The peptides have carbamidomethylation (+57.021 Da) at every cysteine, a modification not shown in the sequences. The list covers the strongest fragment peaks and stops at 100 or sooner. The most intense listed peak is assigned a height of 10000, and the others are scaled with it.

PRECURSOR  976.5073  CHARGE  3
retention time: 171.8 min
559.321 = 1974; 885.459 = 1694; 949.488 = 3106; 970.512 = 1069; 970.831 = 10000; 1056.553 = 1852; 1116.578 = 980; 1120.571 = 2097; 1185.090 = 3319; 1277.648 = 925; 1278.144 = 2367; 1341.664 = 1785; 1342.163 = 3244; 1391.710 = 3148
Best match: RSVLEAENSAEREALLETLQEGQQVK
Match confidence: 60%
Other possibilities: other (40%)
Neutral mass: 2926.500 Da
Identified fragments: {"p-NH3+++": 970.831, "b21++": 1185.090, "b24++ M+1": 1342.163, "b17++": 949.488, "b23++ M+1": 1278.144, "b20++": 1120.571, "y5": 559.321, "b19++": 1056.553, "b24++": 1341.664, "p-H2O+++": 970.512, "b23++": 1277.648}

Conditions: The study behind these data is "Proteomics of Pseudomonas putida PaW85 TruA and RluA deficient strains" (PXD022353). Taxon: Pseudomonas putida KT2440. Conditions of this sample: strain: PaW85 (KT2440 isogenic); material: whole cells; genotype: wild type; medium: M9 glucose + casamino acids; time: mid-log phase. Proteins were subjected to digestion with trypsin. Acquired on LTQ Orbitrap XL.